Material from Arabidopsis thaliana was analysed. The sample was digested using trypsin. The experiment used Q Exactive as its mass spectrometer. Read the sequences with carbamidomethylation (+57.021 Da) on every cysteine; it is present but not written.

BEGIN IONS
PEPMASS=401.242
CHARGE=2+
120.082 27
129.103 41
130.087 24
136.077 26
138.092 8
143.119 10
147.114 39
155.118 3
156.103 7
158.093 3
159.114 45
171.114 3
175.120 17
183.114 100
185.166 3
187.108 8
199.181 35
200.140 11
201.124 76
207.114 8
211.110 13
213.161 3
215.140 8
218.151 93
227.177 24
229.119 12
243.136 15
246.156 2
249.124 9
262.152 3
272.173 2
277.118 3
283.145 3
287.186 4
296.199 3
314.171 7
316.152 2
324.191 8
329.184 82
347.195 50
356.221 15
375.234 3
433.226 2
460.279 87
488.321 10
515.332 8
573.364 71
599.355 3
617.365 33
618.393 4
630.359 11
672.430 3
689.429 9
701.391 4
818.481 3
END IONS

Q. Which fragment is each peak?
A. 147.114: y1, 218.151: y2, 347.195: y3, 460.279: y4, 573.364: y5, 287.186: y5²⁺, 672.430: y6, 229.119: b2, 129.103: y1-H2O, 130.087: y1-NH3, 200.140: y2-H2O, 329.184: y3-H2O, 211.110: b2-H2O, 324.191: b3-H2O, 201.124: a2, 185.166: int. VL-CO, 199.181: int. LL-CO, 213.161: int. VL, 215.140: int. LE-CO, 227.177: int. LL, 243.136: int. LE, 314.171: int. LEA, 356.221: int. LLE

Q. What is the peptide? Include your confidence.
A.
1. EVLLEAK [99%]